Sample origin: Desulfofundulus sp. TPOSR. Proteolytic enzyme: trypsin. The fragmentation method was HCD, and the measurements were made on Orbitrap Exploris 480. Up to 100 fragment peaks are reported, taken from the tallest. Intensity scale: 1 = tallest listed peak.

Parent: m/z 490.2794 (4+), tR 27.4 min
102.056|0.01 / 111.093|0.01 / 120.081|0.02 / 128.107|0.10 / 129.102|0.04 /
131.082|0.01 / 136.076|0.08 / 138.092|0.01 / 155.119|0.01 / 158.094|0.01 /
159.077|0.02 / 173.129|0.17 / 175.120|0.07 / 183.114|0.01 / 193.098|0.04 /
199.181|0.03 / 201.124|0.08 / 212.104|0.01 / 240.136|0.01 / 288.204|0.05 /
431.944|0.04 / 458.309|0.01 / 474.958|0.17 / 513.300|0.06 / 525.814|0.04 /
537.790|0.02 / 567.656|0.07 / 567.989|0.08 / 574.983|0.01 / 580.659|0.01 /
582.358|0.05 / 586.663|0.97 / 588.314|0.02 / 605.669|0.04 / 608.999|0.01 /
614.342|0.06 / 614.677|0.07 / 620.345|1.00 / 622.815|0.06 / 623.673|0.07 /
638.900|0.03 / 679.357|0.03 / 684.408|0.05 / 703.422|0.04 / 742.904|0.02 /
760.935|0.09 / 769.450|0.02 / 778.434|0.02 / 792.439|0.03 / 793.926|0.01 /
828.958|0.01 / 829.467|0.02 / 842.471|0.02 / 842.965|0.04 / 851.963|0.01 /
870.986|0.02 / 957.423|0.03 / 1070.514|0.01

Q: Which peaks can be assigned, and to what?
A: 102.06 [imm(E)], 131.08 [TG-CO internal], 136.08 [imm(Y)], 158.09 [y1-NH3], 159.08 [TG internal], 173.13 [a2], 175.12 [y1], 183.11 [b2-H2O], 201.12 [b2], 240.14 [b3-H2O], 431.94 [y11+++], 458.31 [y4], 474.96 [y12+++], 513.30 [y13+++], 525.81 [y9-NH3++], 567.66 [y14+++], 567.99 [y14+++ iso1], 582.36 [y10-NH3++], 586.66 [y15+++], 620.35 [y16+++], 638.90 [y11-NH3++], 684.41 [y6], 703.42 [y12-NH3++], 760.94 [y13-NH3++], 769.45 [y13++], 842.47 [y14-NH3++], 842.97 [b15++]

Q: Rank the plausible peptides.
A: {"VTGYDELLARRPELAVR": "confident"}

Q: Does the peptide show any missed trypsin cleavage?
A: n = 1; after R10.

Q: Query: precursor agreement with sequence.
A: A theoretical m/z of 490.2759 puts the error at +7.1 ppm.

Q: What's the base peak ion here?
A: The peak at m/z 620.345 belongs to y16+++, i.e. the last 16 residues (TGYDELLARRPELAVR), charge 3+.

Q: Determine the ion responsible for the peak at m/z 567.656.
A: Assignment for m/z 567.656: y14+++, i.e. the last 14 residues (YDELLARRPELAVR), charge 3+.